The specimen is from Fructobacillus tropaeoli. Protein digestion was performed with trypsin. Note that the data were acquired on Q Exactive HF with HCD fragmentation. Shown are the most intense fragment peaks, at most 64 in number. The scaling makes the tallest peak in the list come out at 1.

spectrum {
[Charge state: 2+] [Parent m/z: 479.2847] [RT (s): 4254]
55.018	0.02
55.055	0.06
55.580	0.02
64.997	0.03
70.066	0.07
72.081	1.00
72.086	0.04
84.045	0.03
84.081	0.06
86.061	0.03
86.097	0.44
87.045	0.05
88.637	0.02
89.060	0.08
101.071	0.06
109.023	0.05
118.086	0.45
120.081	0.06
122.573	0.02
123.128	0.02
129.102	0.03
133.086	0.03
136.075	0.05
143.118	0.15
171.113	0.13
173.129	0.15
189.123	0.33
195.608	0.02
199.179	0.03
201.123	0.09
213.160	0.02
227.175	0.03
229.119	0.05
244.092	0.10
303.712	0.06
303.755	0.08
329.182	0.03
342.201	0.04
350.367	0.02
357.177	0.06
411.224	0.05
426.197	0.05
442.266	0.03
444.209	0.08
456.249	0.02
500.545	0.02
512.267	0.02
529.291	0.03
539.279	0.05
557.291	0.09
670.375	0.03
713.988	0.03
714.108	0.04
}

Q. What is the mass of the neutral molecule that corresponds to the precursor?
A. By the relation M = (m/z − 1.00728) × 2, M is 956.555 Da.

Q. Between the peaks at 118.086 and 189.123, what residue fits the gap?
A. Measured gap 71.037 versus residue mass 71.037: a match to alanine (A).

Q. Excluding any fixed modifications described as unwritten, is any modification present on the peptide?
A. No, none to report.

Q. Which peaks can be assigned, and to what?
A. 118.086 y1 +V, 189.123 y2 +A, 201.123 b2 +SL, 329.182 b3 +Q, 444.209 b4 +D, 557.291 b5 +L, 670.375 b6 +I, 171.113 y2-H2O, 426.197 b4-H2O, 539.279 b5-H2O, 173.129 a2, 199.179 int. LI-CO, 213.160 int. IV, 227.175 int. LI, 229.119 int. DL, 244.092 int. QD, 342.201 int. DLI, 357.177 int. LQD, 72.081 immonium V, 84.045 immonium Q-NH3, 86.097 immonium L/I, 101.071 immonium Q

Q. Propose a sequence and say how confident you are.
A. SLQDLIVAV
Chance of being right: 99%
Alternatives: -

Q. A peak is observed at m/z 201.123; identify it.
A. The identity of the m/z 201.123 peak is b2: the first 2 residues (SL), charge 1+.